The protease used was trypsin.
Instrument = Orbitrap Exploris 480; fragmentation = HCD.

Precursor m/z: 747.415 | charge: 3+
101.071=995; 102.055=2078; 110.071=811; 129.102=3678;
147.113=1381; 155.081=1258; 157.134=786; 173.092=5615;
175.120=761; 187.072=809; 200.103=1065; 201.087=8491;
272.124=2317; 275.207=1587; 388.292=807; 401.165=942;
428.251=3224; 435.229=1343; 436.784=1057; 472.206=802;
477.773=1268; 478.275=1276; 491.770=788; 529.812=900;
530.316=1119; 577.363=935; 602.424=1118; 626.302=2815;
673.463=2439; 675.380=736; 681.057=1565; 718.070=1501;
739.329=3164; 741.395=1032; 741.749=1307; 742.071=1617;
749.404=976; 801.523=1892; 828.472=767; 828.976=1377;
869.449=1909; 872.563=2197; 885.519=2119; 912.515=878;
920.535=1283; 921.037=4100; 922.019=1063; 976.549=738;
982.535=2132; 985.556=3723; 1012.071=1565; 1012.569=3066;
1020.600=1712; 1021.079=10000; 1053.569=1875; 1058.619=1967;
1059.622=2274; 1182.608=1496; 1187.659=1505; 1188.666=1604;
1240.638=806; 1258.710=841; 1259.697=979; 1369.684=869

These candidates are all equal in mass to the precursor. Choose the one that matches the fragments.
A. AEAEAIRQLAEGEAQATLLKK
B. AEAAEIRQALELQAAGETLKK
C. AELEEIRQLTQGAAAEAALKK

AEAEAIRQLAEGEAQATLLKK, listed as A. Matched b and y ions stand at 25 for A, 15 for B and 4 for C.

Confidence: 99%
Peak identities: 101.071 is imm. Q | 102.055 is imm. E | 129.102 is y1-H2O | 147.113 is y1 | 173.092 is a2 | 187.072 is int. EG | 200.103 is int. AQ | 201.087 is b2 | 272.124 is b3 | 275.207 is y2 | 388.292 is y3 | 401.165 is b4 | 435.229 is b8++ | 436.784 is y8++ | 472.206 is b5 | 491.770 is b9++ | 529.812 is y10++ | 530.316 is y10++ isotope | 602.424 is y5 | 673.463 is y6 | 741.395 is b7 | 741.749 is p-NH3+++ | 801.523 is y7 | 828.472 is y15++ | 828.976 is y15++ isotope | 869.449 is b8 | 872.563 is y8 | 920.535 is y17++ | 976.549 is y18-NH3++ | 982.535 is b9 | 1012.071 is y19-NH3++ | 1012.569 is y19-NH3++ isotope | 1053.569 is b10 | 1058.619 is y10 | 1059.622 is y10 isotope | 1182.608 is b11 | 1187.659 is y11 | 1188.666 is y11 isotope | 1258.710 is y12